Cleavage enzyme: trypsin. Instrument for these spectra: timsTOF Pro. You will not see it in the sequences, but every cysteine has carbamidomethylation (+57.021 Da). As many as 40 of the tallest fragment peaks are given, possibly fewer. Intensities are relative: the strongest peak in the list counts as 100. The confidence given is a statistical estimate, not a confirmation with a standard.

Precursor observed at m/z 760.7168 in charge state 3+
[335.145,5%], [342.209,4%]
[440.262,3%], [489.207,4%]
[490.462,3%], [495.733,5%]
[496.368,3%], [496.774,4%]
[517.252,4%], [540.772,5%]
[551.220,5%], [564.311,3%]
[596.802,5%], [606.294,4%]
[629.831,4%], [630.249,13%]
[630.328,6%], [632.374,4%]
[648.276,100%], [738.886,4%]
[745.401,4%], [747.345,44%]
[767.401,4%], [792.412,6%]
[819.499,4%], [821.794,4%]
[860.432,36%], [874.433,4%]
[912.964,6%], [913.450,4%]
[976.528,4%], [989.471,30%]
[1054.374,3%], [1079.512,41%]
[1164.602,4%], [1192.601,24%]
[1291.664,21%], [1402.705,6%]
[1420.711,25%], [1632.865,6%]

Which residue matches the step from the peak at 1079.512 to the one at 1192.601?
Between the peaks lies a gap of 113.089, matching leucine or isoleucine (L/I), for which the residue mass is 113.084.

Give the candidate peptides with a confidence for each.
YRFPLDSEALVELVPTDCR
Confidence in the match: 99%

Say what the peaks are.
y5 = 648.28; y6 = 747.35; b9 = 1079.51; y7 = 860.43; y8 = 989.47; b12 = 1420.71; b10 = 1192.60; b11 = 1291.66; b6 = 792.41; b14 = 1632.87; b12-H2O = 1402.71; b10^2 = 596.80; b8-H2O^2 = 495.73; y4 = 551.22; y2 = 335.15; b13^2 = 767.40; a10 = 1164.60